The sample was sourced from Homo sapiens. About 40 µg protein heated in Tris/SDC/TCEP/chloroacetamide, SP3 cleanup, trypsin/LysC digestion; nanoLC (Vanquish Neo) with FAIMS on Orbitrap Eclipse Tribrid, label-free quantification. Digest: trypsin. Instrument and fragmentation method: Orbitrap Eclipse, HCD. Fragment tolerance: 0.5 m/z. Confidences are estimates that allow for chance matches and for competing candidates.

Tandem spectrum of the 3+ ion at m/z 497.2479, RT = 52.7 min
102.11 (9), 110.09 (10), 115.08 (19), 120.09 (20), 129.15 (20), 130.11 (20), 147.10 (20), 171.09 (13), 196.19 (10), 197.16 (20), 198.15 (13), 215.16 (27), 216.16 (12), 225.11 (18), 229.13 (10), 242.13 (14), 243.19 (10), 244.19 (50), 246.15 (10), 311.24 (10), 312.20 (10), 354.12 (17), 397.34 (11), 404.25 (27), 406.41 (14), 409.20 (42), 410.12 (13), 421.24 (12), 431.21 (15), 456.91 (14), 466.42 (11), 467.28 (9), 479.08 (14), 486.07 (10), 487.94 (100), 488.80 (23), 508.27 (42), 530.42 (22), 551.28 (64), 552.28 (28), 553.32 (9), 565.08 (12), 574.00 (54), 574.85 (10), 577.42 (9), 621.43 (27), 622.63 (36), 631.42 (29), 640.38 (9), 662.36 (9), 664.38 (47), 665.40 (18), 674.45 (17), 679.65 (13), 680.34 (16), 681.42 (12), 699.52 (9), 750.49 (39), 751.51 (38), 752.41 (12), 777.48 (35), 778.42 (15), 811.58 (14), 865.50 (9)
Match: GGNN(deam)SFTHEALTLK
Certainty: probable, 95%
Modifications: deamidation on N4 | Molecular formula: C64H100N18O23 | Monoisotopic mass: 1488.7209 Da | Precursor mass error: +0.7 ppm | Protein match: Signal recognition particle receptor subunit alpha (SRPRA, P08240) | Position in protein: 42-55 | Neutral mass: 1488.722 Da | Order taken from the database: E9-L13
Explained peaks:
* 147.10 = y1
* 674.45 = y6
* 811.58 = y7
* 406.41 = y7++
* 456.91 = y8++
* 530.42 = y9++
* 574.00 = y10++
* 631.42 = y11++
* 115.08 = b2
* 229.13 = b3
* 431.21 = b5
* 129.15 = y1-H2O
* 110.09 = imm(H)
* 120.09 = imm(F)